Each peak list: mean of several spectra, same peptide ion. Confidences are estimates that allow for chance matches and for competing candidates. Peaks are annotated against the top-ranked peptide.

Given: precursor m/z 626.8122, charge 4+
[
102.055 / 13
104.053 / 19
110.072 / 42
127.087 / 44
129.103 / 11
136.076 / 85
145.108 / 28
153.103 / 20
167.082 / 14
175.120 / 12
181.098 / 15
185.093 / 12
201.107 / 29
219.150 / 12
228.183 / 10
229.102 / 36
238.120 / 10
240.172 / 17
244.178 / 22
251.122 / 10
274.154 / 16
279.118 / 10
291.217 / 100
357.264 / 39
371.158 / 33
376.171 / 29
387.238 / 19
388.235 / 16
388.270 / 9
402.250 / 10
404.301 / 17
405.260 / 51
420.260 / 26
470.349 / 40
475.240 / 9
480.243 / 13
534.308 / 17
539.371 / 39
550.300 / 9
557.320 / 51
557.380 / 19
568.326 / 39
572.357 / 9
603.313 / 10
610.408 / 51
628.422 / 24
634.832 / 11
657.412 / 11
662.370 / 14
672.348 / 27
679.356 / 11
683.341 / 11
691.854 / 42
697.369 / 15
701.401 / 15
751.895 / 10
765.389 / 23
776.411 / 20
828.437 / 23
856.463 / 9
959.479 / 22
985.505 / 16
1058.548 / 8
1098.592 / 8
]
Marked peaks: 291.217 y1, 136.076 imm Y, 405.260 y2, 110.072 imm H, 691.854 b10++, 568.326 y3, 145.108 intact tag, 765.389 b11++, 776.411 b5, 104.053 imm M, 387.238 b2, 534.308 b3, 388.235 y2-NH3, 274.154 b1, 697.369 y4, 662.370 b4, 102.055 imm E, 679.356 y4-H2O, 634.832 b9++, 683.341 b10-NH3++, 279.118 FM internal, 251.122 FM-CO internal
Candidates:
- [iTRAQ4plex]-EIFQNINQHNFFMEYNK[iTRAQ4plex]	99%
Mods: an iTRAQ 4-plex tag on the N-terminus and an iTRAQ 4-plex tag on K17
Formula: C109[13C]6H166N28[15N]2O31S
Residues whose order the peaks leave open: I6-H9, F12-M13

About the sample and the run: The sample was sourced from Plasmodium falciparum. Fragmentation | HCD.